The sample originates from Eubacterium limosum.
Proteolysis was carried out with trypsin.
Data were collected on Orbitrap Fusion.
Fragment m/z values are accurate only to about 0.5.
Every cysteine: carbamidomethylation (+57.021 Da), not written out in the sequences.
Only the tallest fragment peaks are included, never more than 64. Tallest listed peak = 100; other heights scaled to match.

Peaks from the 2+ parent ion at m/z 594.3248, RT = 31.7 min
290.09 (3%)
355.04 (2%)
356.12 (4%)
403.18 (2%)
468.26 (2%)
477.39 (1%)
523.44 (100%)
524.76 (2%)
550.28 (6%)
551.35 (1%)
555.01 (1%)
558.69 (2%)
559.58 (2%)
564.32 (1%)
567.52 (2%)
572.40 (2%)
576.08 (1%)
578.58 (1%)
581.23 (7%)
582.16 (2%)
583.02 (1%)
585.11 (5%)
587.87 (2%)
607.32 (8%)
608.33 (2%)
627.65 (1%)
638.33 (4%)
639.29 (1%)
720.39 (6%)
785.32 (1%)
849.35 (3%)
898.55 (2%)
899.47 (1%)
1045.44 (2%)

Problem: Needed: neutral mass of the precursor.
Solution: That works out to 1186.635 Da: (m/z − 1.00728) × 2.

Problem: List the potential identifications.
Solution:
1) AAPVEIGFLDR	99%

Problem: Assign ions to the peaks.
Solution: 290.09 y2 +DR, 403.18 y3 +L, 550.28 y4 +F, 607.32 y5 +G, 720.39 y6 +I, 849.35 y7 +E, 1045.44 y9 +PV, 523.44 y9++, 468.26 b5, 581.23 b6 +I, 638.33 b7 +G, 551.35 y4 isotope, 582.16 b6 isotope, 608.33 y5 isotope, 639.29 b7 isotope

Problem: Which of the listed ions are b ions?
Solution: b5, b6 and b7.

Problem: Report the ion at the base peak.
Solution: It is y9++ at m/z 523.44: the last 9 residues (PVEIGFLDR), charge 2+.